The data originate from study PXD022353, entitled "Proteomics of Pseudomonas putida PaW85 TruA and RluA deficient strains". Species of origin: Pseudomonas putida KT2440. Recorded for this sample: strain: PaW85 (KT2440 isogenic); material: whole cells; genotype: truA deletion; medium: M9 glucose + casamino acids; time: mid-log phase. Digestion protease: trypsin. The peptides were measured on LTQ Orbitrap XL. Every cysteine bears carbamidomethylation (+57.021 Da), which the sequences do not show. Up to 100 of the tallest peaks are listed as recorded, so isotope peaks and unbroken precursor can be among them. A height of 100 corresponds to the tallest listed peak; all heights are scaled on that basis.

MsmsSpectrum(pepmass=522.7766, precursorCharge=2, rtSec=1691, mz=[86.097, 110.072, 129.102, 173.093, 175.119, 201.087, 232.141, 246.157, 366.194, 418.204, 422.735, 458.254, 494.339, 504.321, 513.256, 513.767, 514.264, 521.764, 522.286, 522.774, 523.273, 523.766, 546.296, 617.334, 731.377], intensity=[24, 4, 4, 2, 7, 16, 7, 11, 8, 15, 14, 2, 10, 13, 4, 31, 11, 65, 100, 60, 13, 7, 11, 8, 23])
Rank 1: EAINAKGEGR
How sure: near certain, 99%
Molecular formula: C42H73N15O16 | Intensity explained: 51% | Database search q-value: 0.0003 | Source protein: DNA-directed RNA polymerase subunit beta' (rpoC, Q88QP1) | Species: Pseudomonas putida | Measured neutral mass: 1043.539 Da | Stretches of unproven order: G7-E8
Peaks accounted for: 522.774 is parent++ | 513.767 is parent-H2O++ | 86.097 is imm(L/I) | 731.377 is y7+ | 201.087 is b2+ | 418.204 is y4+ | 422.735 is y8++ | 523.273 is parent++ iso1 | 546.296 is y5+ | 366.194 is y7++ | 617.334 is y6+ | 232.141 is y2+ | 175.119 is y1+ | 173.093 is a2+ | 458.254 is y9++